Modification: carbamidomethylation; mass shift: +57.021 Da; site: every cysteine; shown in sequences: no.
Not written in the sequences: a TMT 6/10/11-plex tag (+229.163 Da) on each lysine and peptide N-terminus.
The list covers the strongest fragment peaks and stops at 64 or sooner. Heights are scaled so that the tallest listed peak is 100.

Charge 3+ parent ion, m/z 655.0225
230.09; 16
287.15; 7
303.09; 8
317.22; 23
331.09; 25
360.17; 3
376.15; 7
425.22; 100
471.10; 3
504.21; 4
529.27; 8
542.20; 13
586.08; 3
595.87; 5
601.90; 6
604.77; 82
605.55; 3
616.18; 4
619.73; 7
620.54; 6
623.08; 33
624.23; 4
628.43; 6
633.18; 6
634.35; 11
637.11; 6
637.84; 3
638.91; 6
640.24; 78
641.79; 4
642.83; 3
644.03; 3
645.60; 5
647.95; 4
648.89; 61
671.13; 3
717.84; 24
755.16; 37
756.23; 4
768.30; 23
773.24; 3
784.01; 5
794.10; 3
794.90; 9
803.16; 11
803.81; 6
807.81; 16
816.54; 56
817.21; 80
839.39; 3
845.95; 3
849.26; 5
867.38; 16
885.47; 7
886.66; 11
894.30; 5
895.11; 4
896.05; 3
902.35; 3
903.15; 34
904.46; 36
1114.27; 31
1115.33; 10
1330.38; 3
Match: TPTPEPFDSETRK (confident)
Mass error: -0.4 ppm
Matched intensity: 55%
Bond coverage: 7 of 12
Taxon: Mus musculus
Assignments: {"a1+": 303.09, "y3++": 317.22, "b1+": 331.09, "y1+": 376.15, "y5++": 425.22, "b3+": 529.27, "y8++": 604.77, "y3-NH3+": 616.18, "y3+": 633.18, "p-H2O+++": 648.89, "y10++": 717.84, "b5+": 755.16, "b5+ iso1": 756.23, "y11++": 768.30, "y12-H2O++": 807.81, "y12++": 817.21, "y5+": 849.26, "b8+": 1114.27, "b8+ iso1": 1115.33, "b10+": 1330.38}

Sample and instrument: Material from Mus musculus was analysed. Protease for the digest: trypsin. For these spectra the fragmentation method was CID. The fragment scans are low resolution (about ±0.5 m/z).